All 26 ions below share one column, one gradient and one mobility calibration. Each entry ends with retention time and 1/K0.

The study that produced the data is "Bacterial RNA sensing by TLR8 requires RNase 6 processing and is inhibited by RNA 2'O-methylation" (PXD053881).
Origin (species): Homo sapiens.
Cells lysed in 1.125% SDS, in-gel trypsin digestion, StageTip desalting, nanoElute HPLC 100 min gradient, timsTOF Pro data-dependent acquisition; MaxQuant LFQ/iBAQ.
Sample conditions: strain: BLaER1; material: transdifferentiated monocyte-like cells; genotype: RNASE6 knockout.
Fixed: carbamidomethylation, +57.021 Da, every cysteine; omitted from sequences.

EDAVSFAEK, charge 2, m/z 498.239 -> 1/K0 0.823, RT 23.6 min
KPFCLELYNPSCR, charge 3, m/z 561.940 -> 1/K0 0.851, RT 56.7 min
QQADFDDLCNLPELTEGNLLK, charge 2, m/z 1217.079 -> 1/K0 1.306, RT 86.5 min
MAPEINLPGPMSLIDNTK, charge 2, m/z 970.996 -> 1/K0 1.145, RT 85.7 min
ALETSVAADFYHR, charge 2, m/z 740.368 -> 1/K0 1.065, RT 48.6 min
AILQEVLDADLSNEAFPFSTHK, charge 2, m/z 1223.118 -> 1/K0 1.353, RT 87.9 min
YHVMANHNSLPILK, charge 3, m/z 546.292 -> 1/K0 0.844, RT 37.9 min
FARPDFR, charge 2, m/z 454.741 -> 1/K0 0.833, RT 20.4 min
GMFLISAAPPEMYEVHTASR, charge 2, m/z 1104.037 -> 1/K0 1.243, RT 75.5 min
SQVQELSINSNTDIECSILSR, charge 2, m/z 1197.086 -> 1/K0 1.260, RT 73.7 min
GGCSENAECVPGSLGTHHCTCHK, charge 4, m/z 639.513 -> 1/K0 0.882, RT 10.9 min
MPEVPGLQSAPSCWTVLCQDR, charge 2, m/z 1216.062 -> 1/K0 1.237, RT 82.5 min
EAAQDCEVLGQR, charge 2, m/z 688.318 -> 1/K0 0.947, RT 20.0 min
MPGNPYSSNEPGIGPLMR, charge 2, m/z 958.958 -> 1/K0 1.098, RT 66.1 min
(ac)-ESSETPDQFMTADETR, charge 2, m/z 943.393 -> 1/K0 1.071, RT 51.5 min
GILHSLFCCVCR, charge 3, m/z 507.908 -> 1/K0 0.789, RT 66.7 min
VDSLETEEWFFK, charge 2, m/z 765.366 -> 1/K0 1.003, RT 79.9 min
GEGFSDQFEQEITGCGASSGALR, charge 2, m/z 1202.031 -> 1/K0 1.226, RT 73.1 min
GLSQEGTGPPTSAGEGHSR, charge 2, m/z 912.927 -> 1/K0 1.071, RT 11.1 min
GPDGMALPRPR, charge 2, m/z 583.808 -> 1/K0 0.925, RT 25.9 min
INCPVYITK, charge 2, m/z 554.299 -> 1/K0 0.878, RT 31.8 min
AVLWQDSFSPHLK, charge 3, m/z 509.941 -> 1/K0 0.773, RT 64.3 min
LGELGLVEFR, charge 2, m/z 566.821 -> 1/K0 0.907, RT 71.5 min
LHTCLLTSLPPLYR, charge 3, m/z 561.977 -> 1/K0 0.835, RT 71.9 min
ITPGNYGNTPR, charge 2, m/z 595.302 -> 1/K0 0.902, RT 16.4 min
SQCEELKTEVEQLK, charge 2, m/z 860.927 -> 1/K0 1.083, RT 41.2 min